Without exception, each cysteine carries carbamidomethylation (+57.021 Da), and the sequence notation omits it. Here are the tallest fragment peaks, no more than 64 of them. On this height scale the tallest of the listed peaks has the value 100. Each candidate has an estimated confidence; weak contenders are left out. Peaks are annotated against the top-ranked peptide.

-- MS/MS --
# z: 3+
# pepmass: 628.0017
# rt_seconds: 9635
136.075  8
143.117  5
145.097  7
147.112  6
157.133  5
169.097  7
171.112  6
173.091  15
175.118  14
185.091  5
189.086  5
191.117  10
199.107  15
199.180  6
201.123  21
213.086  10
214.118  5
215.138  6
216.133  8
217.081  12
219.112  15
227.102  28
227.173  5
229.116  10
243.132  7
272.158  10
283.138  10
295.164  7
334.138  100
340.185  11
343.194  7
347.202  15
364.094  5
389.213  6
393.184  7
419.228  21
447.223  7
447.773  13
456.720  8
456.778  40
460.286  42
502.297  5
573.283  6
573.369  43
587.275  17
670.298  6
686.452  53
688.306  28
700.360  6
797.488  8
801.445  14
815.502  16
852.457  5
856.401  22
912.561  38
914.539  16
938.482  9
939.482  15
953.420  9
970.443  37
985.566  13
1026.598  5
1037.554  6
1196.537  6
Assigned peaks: 175.118 -> y_1 | 347.202 -> y_3 | 460.286 -> y_4 | 573.369 -> y_5 | 686.452 -> y_6 | 815.502 -> y_7 | 456.778 -> y_8++ | 1026.598 -> y_9 | 216.133 -> b_2 | 573.283 -> b_5 | 688.306 -> b_6 | 393.184 -> b_7++ | 856.401 -> b_8 | 970.443 -> b_9 | 1196.537 -> b_11 | 797.488 -> y_7-H2O | 447.773 -> y_8-H2O++ | 199.107 -> b_2-NH3 | 670.298 -> b_6-H2O | 953.420 -> b_9-NH3 | 145.097 -> internal-TA-CO | 169.097 -> internal-PA | 173.091 -> internal-TA | 185.091 -> internal-DP-CO | 199.180 -> internal-LI-CO | 213.086 -> internal-DP | 215.138 -> internal-LT | 227.102 -> internal-PE | 227.173 -> internal-LI | 243.132 -> internal-LE | 283.138 -> internal-PAN | 340.185 -> internal-PEL
Plausible peptides: {"SKLEDDPANPELILTAR": "almost certain"}
Modified residues: none
Molecular formula: C81H136N22O29
Theoretical neutral mass: 1880.9844 Da
Mass error: -0.6 ppm
Matched intensity: 55%
Cleavages seen: 12 of 16
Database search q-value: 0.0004
Residues the ladder does not order: S1-K2, L3-D5, T15-A16

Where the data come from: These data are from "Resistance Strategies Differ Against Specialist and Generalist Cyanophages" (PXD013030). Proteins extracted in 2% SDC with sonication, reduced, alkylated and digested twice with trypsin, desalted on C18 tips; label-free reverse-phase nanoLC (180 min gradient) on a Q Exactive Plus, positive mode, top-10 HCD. Recorded for this sample: organism: Synechococcus; treatment: cyanophage infection. Digest: trypsin. Frag. method: HCD.